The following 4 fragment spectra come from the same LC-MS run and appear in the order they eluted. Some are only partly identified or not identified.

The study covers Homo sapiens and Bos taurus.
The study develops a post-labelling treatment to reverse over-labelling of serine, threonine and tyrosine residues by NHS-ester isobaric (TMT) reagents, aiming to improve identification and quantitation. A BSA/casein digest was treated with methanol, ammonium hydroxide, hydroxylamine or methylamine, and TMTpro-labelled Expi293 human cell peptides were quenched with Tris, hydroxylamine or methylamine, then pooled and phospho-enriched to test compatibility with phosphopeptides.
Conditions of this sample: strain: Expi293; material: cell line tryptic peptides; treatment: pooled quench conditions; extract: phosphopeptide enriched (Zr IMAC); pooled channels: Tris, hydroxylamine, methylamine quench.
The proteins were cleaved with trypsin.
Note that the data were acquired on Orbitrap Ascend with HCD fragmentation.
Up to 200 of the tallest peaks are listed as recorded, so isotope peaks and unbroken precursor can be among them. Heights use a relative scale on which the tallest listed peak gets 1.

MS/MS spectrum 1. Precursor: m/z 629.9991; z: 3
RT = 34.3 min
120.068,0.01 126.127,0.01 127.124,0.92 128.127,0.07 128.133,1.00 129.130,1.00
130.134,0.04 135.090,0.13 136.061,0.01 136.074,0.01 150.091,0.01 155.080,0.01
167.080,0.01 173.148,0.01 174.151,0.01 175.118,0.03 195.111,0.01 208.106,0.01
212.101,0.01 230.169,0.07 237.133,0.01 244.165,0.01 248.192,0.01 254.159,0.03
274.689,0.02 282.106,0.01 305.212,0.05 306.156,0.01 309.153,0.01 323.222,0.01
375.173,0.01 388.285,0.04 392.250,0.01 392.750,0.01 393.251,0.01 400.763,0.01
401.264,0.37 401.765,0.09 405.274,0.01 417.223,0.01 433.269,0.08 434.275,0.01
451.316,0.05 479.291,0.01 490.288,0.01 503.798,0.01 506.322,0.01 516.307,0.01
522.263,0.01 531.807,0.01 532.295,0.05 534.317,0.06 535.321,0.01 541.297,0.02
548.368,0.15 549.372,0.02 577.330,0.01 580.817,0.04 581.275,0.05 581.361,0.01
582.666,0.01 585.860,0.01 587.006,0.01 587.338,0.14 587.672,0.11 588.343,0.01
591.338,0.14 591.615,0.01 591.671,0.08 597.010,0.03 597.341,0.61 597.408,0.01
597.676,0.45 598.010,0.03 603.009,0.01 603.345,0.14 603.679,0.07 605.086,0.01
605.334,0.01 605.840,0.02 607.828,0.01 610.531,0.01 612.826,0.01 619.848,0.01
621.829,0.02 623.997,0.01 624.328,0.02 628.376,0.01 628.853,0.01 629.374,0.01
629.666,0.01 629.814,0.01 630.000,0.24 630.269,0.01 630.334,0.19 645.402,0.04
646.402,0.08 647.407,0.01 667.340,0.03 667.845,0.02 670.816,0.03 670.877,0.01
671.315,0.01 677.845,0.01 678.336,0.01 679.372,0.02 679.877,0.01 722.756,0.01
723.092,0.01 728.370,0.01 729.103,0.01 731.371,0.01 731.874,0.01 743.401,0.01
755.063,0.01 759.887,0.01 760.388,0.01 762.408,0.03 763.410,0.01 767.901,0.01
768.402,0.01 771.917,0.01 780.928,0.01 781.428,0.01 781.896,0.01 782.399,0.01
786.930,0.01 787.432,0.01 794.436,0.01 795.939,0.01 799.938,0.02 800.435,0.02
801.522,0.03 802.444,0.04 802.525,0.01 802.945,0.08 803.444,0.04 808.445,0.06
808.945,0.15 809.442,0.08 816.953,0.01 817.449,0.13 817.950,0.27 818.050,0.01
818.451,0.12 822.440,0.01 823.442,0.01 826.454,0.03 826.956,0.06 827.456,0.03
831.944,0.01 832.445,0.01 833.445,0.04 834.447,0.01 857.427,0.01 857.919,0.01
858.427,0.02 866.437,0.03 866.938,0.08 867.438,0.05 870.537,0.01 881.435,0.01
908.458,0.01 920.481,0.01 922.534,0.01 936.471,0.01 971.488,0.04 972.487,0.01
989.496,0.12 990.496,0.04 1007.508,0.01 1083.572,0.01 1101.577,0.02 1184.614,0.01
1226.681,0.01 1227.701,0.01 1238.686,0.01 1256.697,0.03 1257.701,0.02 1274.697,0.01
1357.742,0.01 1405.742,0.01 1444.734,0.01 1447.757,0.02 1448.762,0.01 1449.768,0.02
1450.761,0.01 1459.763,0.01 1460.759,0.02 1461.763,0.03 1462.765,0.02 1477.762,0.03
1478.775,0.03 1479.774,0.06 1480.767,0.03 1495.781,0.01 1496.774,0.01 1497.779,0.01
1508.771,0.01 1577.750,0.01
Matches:
- (+304.21)-QTPMASS(+79.97)PRPK(+304.21): 99%
Assignments: 451.316 [y1], 548.368 [y2], 274.689 [y2++], 801.522 [y4], 401.264 [y4++], 677.845 [y9++], 728.370 [y10++], 433.269 [b1], 534.317 [b2], 762.408 [b4], 833.445 [b5], 920.481 [b6], 670.816 [b9++], 870.537 [y5-H3PO4], 479.291 [y6-H3PO4++], 1256.697 [y9-H3PO4], 1357.742 [y10-H3PO4], 679.372 [y10-H3PO4++], 516.307 [b2-H2O], 989.496 [b7-H3PO4], 621.829 [b9-H3PO4++], 405.274 [a1], 506.322 [a2], 597.341 [prec-H3PO4+++], 623.997 [prec-H2O+++], 630.000 [prec+++], 305.212 [whole tag], 126.127 [reporter ion], 127.124 [reporter ion], 128.127 [reporter ion], 128.133 [reporter ion], 129.130 [reporter ion], 130.134 [reporter ion], 401.765 [y4++ M+1], 434.275 [b1 M+1], 535.321 [b2 M+1], 549.372 [y2 M+1], 597.676 [prec-H3PO4+++ M+1], 598.010 [prec-H3PO4+++ M+2], 624.328 [prec-H2O+++ M+1], 630.334 [prec+++ M+1], 671.315 [b9++ M+1], 679.877 [y10-H3PO4++ M+1], 763.410 [b4 M+1], 802.525 [y4 M+1], 834.447 [b5 M+1], 990.496 [b7-H3PO4 M+1], 1257.701 [y9-H3PO4 M+1]

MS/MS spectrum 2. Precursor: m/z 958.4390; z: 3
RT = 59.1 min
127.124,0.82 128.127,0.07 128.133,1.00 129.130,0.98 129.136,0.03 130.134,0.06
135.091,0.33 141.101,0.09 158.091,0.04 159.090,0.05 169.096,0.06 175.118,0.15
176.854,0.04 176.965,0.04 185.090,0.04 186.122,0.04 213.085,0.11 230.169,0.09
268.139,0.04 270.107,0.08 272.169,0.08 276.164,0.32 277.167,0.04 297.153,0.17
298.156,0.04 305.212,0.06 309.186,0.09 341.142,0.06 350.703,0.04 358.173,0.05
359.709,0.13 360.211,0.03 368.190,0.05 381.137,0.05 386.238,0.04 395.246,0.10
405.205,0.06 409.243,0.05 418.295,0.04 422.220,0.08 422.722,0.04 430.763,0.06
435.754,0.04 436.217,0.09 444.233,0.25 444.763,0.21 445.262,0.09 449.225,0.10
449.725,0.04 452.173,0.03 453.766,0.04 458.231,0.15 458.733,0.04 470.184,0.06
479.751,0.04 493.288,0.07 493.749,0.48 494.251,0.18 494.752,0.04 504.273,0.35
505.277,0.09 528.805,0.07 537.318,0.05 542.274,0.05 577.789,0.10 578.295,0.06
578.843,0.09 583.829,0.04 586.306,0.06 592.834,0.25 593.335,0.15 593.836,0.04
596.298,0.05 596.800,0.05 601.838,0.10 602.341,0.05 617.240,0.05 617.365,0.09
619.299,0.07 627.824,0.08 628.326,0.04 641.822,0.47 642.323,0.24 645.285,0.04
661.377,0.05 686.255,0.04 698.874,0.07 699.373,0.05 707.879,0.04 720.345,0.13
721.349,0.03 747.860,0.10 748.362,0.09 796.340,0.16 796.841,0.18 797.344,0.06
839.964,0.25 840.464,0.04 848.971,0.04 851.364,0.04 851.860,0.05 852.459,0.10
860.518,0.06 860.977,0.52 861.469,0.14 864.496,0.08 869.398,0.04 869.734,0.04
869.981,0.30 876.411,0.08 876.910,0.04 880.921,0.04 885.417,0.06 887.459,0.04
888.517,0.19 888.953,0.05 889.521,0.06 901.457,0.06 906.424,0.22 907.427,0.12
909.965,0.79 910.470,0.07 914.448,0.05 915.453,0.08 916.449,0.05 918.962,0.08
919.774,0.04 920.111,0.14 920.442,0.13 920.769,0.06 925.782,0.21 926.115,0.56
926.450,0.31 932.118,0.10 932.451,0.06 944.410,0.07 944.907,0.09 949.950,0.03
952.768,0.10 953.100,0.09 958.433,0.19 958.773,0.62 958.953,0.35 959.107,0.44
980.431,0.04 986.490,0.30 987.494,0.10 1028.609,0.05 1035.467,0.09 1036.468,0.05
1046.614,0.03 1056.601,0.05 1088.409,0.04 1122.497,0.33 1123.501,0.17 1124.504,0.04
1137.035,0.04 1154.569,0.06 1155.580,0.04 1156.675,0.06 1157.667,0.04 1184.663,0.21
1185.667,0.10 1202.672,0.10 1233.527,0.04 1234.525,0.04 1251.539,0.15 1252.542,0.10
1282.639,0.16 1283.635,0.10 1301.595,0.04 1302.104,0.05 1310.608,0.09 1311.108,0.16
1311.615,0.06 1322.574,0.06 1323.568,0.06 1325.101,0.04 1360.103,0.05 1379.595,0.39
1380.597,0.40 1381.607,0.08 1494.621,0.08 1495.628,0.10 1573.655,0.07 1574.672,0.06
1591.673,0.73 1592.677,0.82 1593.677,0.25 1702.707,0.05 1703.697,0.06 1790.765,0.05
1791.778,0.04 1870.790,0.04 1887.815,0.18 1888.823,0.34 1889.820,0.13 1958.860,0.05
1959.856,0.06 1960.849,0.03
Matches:
- (+304.21)-RSS(+79.97)TVAPAQPDGAESEWTDVETR: 65%
- (+304.21)-RS(+79.97)STVAPAQPDGAESEWTDVETR: 30%
The doubt is over which residue is modified.
Assignments (first sequence): 175.118 [y1], 276.164 [y2], 405.205 [y3], 504.273 [y4], 619.299 [y5], 720.345 [y6], 906.424 [y7], 1035.467 [y8], 1122.497 [y9], 1251.539 [y10], 1322.574 [y11], 1379.595 [y12], 1494.621 [y13], 1591.673 [y14], 796.340 [y14++], 1790.765 [y16], 1887.815 [y17], 944.410 [y17++], 1958.860 [y18], 358.173 [b3++], 915.453 [b5], 458.231 [b5++], 986.490 [b6], 493.749 [b6++], 542.274 [b7++], 1154.569 [b8], 577.789 [b8++], 1282.639 [b9], 641.822 [b9++], 747.860 [b11++], 876.411 [b14++], 158.091 [y1-NH3], 1233.527 [y10-H2O], 1573.655 [y14-H2O], 1702.707 [y15-NH3], 851.364 [y15-H2O++], 851.860 [y15-NH3++], 1870.790 [y17-NH3], 617.365 [b3-H3PO4], 309.186 [b3-H3PO4++], 359.709 [b4-H3PO4++], 409.243 [b5-H3PO4++], 449.225 [b5-H2O++], 888.517 [b6-H3PO4], 444.763 [b6-H3PO4++], 493.288 [b7-H3PO4++], 1056.601 [b8-H3PO4], 528.805 [b8-H3PO4++], 1184.663 [b9-H3PO4], 592.834 [b9-H3PO4++], 698.874 [b11-H3PO4++], 887.459 [a5], 925.782 [prec-H3PO4+++], 952.768 [prec-NH3+++], 958.433 [prec+++], 141.101 [internal-AP-CO], 169.096 [internal-AP], 185.090 [internal-PD-CO], 213.085 [internal-PD], 270.107 [internal-PDG], 297.153 [internal-PAQ], 341.142 [internal-QPD], 368.190 [internal-APAQ], 470.184 [internal-PDGAE], 159.090 [immonium W], 305.212 [whole tag], 127.124 [reporter ion], 128.127 [reporter ion], 128.133 [reporter ion], 129.130 [reporter ion], 129.136 [reporter ion], 130.134 [reporter ion], 277.167 [y2 M+1], 298.156 [internal-PAQ M+1], 360.211 [b4-H3PO4++ M+1], 445.262 [b6-H3PO4++ M+1], 449.725 [b5-H2O++ M+1], 458.733 [b5++ M+1], 494.251 [b6++ M+1], 494.752 [b6++ M+2], 505.277 [y4 M+1], 578.295 [b8++ M+1], 593.335 [b9-H3PO4++ M+1], 593.836 [b9-H3PO4++ M+2], 642.323 [b9++ M+1], 699.373 [b11-H3PO4++ M+1], 721.349 [y6 M+1], 748.362 [b11++ M+1], 796.841 [y14++ M+1], 797.344 [y14++ M+2], 876.910 [b14++ M+1], 889.521 [b6-H3PO4 M+1], 907.427 [y7 M+1], 916.449 [b5 M+1], 926.115 [prec-H3PO4+++ M+1], 926.450 [prec-H3PO4+++ M+2], 944.907 [y17++ M+1], 953.100 [prec-NH3+++ M+1], 958.773 [prec+++ M+1], 959.107 [prec+++ M+2], 987.494 [b6 M+1], 1036.468 [y8 M+1], 1123.501 [y9 M+1], 1124.504 [y9 M+2], 1155.580 [b8 M+1], 1185.667 [b9-H3PO4 M+1], 1234.525 [y10-H2O M+1], 1252.542 [y10 M+1], 1283.635 [b9 M+1], 1323.568 [y11 M+1], 1380.597 [y12 M+1], 1381.607 [y12 M+2], 1495.628 [y13 M+1], 1592.677 [y14 M+1], 1593.677 [y14 M+2], 1703.697 [y15-NH3 M+1], 1791.778 [y16 M+1], 1888.823 [y17 M+1], 1889.820 [y17 M+2], 1959.856 [y18 M+1], 1960.849 [y18 M+2]

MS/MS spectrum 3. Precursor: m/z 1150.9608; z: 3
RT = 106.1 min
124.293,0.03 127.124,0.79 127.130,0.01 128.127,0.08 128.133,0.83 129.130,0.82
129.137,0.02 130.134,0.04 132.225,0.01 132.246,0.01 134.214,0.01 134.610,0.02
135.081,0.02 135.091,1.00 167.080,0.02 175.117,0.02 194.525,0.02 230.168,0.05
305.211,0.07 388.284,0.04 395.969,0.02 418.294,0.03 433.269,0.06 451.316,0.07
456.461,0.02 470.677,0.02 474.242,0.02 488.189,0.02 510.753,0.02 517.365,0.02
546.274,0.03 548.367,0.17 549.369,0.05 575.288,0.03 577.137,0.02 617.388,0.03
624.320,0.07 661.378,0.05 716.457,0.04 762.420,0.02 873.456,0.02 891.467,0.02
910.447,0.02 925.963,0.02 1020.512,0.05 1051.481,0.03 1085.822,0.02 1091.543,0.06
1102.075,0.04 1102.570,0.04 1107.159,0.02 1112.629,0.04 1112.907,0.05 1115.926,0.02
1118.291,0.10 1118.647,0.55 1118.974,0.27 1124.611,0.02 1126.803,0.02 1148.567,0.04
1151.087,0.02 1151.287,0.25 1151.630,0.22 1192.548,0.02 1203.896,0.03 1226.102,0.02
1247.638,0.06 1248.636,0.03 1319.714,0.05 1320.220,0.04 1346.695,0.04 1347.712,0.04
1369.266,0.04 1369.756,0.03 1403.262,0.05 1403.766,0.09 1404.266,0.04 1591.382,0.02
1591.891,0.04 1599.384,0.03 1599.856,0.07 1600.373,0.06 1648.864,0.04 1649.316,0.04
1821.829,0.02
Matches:
- (+304.21)-QVETEEAGVVTTATASVNLK(+304.21)VS(+79.97)PK(+304.21): 98%
Assignments: 451.316 [y1], 548.367 [y2], 433.269 [b1], 661.378 [b3], 762.420 [b4], 891.467 [b5], 1020.512 [b6], 1091.543 [b7], 1148.567 [b8], 1247.638 [b9], 1346.695 [b10], 617.388 [y3-H3PO4], 716.457 [y4-H3PO4], 873.456 [b5-H2O], 1403.262 [b22-H3PO4++], 1118.291 [prec-H3PO4+++], 305.211 [whole tag], 127.124 [reporter ion], 127.130 [reporter ion], 128.127 [reporter ion], 128.133 [reporter ion], 129.130 [reporter ion], 129.137 [reporter ion], 130.134 [reporter ion], 549.369 [y2 M+1], 1248.636 [b9 M+1], 1403.766 [b22-H3PO4++ M+1], 1404.266 [b22-H3PO4++ M+2]

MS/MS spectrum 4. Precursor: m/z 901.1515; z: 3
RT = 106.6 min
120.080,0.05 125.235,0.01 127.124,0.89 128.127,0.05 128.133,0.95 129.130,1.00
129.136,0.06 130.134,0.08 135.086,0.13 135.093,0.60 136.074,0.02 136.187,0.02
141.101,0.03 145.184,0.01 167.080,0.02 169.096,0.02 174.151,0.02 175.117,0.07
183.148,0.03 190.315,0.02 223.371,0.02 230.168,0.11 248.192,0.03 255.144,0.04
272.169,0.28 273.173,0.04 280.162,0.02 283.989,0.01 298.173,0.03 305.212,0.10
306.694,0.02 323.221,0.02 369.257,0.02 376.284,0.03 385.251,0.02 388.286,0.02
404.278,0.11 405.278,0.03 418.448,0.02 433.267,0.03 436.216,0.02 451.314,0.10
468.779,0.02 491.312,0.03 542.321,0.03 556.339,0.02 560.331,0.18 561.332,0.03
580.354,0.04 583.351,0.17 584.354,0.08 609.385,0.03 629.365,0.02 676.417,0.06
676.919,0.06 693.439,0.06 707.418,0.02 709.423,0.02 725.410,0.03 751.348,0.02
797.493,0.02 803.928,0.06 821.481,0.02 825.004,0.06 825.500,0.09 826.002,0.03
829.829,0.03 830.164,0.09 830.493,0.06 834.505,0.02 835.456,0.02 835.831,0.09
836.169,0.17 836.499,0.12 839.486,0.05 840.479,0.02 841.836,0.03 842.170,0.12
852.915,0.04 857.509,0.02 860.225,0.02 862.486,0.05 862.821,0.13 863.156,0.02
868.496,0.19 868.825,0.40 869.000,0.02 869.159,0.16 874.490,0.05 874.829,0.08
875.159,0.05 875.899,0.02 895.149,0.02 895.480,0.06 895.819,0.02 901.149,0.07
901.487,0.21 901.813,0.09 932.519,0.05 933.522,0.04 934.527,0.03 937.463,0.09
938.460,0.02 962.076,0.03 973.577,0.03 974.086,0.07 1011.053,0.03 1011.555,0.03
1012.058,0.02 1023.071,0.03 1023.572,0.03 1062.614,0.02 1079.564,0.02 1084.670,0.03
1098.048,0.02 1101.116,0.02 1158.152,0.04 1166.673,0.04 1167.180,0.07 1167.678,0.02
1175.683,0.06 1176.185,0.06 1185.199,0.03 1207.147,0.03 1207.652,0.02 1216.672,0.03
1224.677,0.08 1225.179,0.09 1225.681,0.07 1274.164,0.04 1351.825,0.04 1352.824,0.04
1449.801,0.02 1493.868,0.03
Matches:
- (+304.21)-VSS(+79.97)PLSPLSPGIK(+304.21)S(+79.97)PTIPR: 98%
Assignments: 175.117 [y1], 272.169 [y2], 385.251 [y3], 583.351 [y5], 1449.801 [y10], 725.410 [y10++], 404.278 [b1], 491.312 [b2], 255.144 [y2-NH3], 1084.670 [y7-H3PO4], 1351.825 [y10-H3PO4], 676.417 [y10-H3PO4++], 825.004 [y13-H3PO4++], 973.577 [y16-H3PO4++], 560.331 [b3-H3PO4], 937.463 [b6-H2O], 1011.053 [b14-H3PO4++], 376.284 [a1], 868.496 [prec-H3PO4+++], 895.149 [prec-H2O+++], 895.480 [prec-NH3+++], 901.149 [prec+++], 280.162 [internal-PLS-H2O], 298.173 [internal-PLS], 305.212 [whole tag], 127.124 [reporter ion], 128.127 [reporter ion], 128.133 [reporter ion], 129.130 [reporter ion], 129.136 [reporter ion], 130.134 [reporter ion], 273.173 [y2 M+1], 405.278 [b1 M+1], 561.332 [b3-H3PO4 M+1], 584.354 [y5 M+1], 676.919 [y10-H3PO4++ M+1], 825.500 [y13-H3PO4++ M+1], 826.002 [y13-H3PO4++ M+2], 868.825 [prec-H3PO4+++ M+1], 869.159 [prec-H3PO4+++ M+2], 895.819 [prec-NH3+++ M+1], 938.460 [b6-H2O M+1], 1011.555 [b14-H3PO4++ M+1], 1012.058 [b14-H3PO4++ M+2], 1352.824 [y10-H3PO4 M+1]